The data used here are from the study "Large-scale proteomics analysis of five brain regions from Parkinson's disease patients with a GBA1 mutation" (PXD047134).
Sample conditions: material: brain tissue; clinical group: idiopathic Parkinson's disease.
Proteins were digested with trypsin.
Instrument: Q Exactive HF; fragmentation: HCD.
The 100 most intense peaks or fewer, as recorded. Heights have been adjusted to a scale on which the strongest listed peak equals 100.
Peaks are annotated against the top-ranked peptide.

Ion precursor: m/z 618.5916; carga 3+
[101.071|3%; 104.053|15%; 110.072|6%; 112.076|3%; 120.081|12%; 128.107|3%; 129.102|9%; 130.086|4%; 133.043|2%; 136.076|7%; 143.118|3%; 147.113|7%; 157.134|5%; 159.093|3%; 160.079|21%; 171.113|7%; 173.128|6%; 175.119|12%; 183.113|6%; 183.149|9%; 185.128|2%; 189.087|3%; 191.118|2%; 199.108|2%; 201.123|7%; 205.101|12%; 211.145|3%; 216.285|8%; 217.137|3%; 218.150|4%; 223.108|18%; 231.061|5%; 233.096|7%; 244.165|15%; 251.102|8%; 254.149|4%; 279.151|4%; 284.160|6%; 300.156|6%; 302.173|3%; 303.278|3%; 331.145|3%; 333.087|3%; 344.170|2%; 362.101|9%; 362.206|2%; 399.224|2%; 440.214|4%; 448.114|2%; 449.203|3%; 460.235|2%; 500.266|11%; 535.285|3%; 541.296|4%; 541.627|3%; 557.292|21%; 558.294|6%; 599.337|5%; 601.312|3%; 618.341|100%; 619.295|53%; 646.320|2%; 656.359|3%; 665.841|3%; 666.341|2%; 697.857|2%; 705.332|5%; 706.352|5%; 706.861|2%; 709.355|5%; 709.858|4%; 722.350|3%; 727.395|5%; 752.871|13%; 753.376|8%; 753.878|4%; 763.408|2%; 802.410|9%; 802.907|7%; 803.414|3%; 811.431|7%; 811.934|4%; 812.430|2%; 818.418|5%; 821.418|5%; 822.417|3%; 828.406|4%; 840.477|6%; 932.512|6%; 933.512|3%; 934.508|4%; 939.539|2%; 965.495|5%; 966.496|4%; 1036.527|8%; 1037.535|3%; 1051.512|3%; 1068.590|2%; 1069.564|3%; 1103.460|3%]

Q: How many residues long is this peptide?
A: It has 16 residues.

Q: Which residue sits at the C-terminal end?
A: Lysine [K].

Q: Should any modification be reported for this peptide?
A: Yes, modified as follows: carbamidomethylation on C8.

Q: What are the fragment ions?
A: y1 +K 147.11, y2 +P 244.17, y4 +SE 460.24, y5 +P 557.29, y5^2+ 279.15, y6 +V 656.36, y8 +GD 828.41, y10 +DC[Carbamidomethyl] 1103.46, b2 +DD 231.06, b3 +M 362.10, y1-H2O 129.10, y1-NH3 130.09, internal VPS 284.16, internal DC[Carbamidomethyl]G 333.09, internal DC[Carbamidomethyl]GD 448.11, immonium M 104.05, immonium F 120.08, immonium C(cam) 133.04, y5 iso1 558.29

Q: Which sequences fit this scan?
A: DDMIFEDC[Carbamidomethyl]GDVPSEPK
Posterior probability: 99%
Alternatives: none close

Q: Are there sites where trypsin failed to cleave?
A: None.

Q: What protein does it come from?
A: Sodium/potassium-transporting ATPase subunit beta-1 (ATP1B1, P05026), residues 119 to 134.

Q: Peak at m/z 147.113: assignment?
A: m/z 147.113 is y1: the last residue (K), charge 1+.